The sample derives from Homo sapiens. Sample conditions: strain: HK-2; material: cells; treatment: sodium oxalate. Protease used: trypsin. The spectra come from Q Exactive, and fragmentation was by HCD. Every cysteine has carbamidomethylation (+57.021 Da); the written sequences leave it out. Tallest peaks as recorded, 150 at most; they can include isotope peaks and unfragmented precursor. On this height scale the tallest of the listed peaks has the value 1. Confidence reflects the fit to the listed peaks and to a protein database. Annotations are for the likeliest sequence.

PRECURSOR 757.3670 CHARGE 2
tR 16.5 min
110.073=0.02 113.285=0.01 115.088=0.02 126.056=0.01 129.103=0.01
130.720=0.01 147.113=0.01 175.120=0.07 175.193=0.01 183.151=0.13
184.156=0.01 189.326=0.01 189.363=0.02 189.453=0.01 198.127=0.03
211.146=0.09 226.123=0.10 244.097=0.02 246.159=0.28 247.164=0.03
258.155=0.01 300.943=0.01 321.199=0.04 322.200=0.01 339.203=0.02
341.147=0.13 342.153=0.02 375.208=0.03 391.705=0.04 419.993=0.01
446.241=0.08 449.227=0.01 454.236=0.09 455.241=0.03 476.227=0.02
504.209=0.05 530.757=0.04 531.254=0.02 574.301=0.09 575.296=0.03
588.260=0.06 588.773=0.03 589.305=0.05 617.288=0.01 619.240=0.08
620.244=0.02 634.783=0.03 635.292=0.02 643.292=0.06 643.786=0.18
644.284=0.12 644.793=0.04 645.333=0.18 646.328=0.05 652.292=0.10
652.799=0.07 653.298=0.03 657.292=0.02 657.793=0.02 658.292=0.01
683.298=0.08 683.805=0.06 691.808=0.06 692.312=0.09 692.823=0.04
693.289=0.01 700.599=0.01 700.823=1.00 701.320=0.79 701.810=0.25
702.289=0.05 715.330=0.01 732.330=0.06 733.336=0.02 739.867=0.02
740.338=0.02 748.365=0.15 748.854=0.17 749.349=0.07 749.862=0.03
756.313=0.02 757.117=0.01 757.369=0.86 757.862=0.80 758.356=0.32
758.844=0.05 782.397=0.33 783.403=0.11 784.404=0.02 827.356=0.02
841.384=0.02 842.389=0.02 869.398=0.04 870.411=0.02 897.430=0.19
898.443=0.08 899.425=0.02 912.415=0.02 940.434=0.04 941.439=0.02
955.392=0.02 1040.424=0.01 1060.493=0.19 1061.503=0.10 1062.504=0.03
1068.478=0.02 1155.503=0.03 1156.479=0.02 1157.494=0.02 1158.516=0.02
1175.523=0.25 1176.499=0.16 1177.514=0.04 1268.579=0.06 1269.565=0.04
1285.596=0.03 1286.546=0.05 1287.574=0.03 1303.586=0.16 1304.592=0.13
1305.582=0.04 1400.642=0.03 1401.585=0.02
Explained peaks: imm(H) (110.073) | y1 (175.120) | a2 (183.151) | a2 13C (184.156) | internal PQ-CO (198.127) | b2 (211.146) | internal PQ (226.123) | internal QD (244.097) | y2 (246.159) | y2 13C (247.164) | b3-H2O (321.199) | b3-H2O 13C (322.200) | b3 (339.203) | internal PQD (341.147) | internal PQD 13C (342.153) | y3 (375.208) | y7²⁺ (391.705) | y4 (446.241) | b4 (454.236) | b4 13C (455.241) | y9²⁺ (530.757) | y9²⁺ 13C (531.254) | y5 (574.301) | y10²⁺ (588.260) | a5 (589.305) | b5 (617.288) | internal PQDYD (619.240) | internal PQDYD 13C (620.244) | b11²⁺ (634.783) | y11-H2O²⁺ (643.292) | y11-NH3²⁺ (643.786) | y11-NH3²⁺ 13C (644.284) | y6 (645.333) | y11²⁺ (652.292) | y11²⁺ 13C (652.799) | y11²⁺ 13C2 (653.298) | y12-H2O²⁺ (691.808) | y12-NH3²⁺ (692.312) | y12²⁺ (700.823) | y12²⁺ 13C (701.320) | b6 (732.330) | b6 13C (733.336) | prec-H2O²⁺ (748.365) | prec-NH3²⁺ (748.854) | prec-NH3²⁺ 13C (749.349) | prec²⁺ (757.369) | y7 (782.397) | y7 13C (783.403) | y7 13C2 (784.404) | b7 (869.398) | y8 (897.430) | b8 (940.434) | b8 13C (941.439) | y9 (1060.493) | y9 13C (1061.503) | y9 13C2 (1062.504) | b9 (1068.478) | y10-NH3 (1158.516) | y10 (1175.523) | b11 (1268.579) | y11-H2O (1285.596) | y11-NH3 (1286.546) | y11 (1303.586) | y11 13C (1304.592) | y12 (1400.642)
Candidate sequences:
  LPQDYDHAQAEAR (near certain, 99%)
Calculated mass: 1512.6957 Da | Matched intensity: 72% | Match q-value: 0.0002 | Source protein: Reticulocalbin-1 (RCN1, Q15293) | Position in protein: 274-286 | Species: Homo sapiens | Precursor neutral mass: 1512.719 Da | Specificity: one end was not made by the enzyme